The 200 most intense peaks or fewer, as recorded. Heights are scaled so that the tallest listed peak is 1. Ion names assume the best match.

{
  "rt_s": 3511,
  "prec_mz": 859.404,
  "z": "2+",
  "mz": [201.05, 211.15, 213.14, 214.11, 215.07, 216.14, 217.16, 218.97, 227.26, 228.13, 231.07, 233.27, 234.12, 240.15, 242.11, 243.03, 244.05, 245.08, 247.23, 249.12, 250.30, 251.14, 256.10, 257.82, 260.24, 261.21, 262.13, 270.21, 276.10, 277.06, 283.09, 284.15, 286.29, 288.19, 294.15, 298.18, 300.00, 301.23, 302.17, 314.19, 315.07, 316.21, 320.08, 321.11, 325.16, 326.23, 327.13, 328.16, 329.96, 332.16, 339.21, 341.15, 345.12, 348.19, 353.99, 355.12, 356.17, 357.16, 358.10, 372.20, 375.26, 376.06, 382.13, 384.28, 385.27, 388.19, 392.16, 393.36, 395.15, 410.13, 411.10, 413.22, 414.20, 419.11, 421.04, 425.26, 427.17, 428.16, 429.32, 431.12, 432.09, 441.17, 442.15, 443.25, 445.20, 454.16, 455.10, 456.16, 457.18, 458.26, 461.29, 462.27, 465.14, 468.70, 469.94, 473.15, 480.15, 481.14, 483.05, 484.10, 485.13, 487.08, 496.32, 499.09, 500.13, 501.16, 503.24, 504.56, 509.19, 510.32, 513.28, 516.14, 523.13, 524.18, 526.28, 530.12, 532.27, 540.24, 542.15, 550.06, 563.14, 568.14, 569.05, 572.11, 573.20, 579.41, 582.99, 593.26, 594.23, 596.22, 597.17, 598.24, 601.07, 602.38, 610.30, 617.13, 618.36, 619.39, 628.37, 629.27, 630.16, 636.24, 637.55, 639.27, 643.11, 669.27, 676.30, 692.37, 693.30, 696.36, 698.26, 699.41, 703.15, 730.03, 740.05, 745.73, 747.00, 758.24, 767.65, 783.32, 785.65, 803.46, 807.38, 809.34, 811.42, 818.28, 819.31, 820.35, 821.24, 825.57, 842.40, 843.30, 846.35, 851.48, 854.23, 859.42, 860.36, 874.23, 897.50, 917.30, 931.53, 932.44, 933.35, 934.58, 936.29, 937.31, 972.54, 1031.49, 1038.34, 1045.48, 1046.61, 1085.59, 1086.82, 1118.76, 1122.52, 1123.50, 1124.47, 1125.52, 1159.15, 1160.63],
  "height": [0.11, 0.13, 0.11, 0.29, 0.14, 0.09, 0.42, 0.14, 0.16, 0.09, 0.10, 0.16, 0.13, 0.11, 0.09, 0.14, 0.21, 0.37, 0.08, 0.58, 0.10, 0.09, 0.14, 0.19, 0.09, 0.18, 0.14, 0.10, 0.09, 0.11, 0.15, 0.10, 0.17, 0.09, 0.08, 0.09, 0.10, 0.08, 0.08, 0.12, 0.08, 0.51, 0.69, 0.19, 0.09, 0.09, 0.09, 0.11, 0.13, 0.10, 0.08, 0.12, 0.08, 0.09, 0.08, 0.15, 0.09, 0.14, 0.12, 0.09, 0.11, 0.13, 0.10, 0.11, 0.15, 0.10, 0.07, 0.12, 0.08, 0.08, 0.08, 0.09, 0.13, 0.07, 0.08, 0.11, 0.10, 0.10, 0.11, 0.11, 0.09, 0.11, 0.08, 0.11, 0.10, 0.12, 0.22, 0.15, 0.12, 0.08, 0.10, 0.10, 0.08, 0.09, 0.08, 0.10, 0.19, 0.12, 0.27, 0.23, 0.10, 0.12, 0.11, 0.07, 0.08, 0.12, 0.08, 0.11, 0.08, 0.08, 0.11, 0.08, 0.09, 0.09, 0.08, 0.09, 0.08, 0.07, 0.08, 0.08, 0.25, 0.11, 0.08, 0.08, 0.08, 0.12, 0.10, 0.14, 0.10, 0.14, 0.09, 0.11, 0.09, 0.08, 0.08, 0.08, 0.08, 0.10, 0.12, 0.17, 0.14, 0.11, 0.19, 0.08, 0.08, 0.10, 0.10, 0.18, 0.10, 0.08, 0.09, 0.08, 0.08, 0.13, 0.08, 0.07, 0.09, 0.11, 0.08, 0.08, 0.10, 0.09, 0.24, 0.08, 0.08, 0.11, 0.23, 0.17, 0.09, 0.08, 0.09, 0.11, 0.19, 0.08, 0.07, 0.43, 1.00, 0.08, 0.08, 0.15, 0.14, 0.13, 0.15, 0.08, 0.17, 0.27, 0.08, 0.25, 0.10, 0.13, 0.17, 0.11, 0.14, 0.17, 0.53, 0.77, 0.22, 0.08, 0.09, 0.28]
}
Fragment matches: 262.13 y2 +SR, 480.15 y4 +SM, 593.26 y5 +L, 692.37 y6 +V, 807.38 y7 +D, 1122.52 y9 +WE, 249.12 b2 +TM(+15.99), 320.08 b3 +A, 483.05 b4 +Y, 596.22 b5 +I, 245.08 y2-NH3, 231.07 b2-H2O, 465.14 b4-H2O, 693.30 y6+i
Ranking:
  TM(+15.99)AYIWEDVLSMSR | high
Elemental formula: C75H116N18O24S2
Cleavages seen: 9 of 13
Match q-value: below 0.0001
Taxon: Bacillus subtilis

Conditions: The sample is from Bacillus subtilis subsp. subtilis NCIB 3610 = ATCC 6051 = DSM 10. Sample conditions: strain: NCIB 3610; material: pellicle biofilm cells; time: 28 h. Proteins were digested with trypsin. Fragmented using HCD. Fragments were measured at unit resolution, so match them within 0.5 m/z.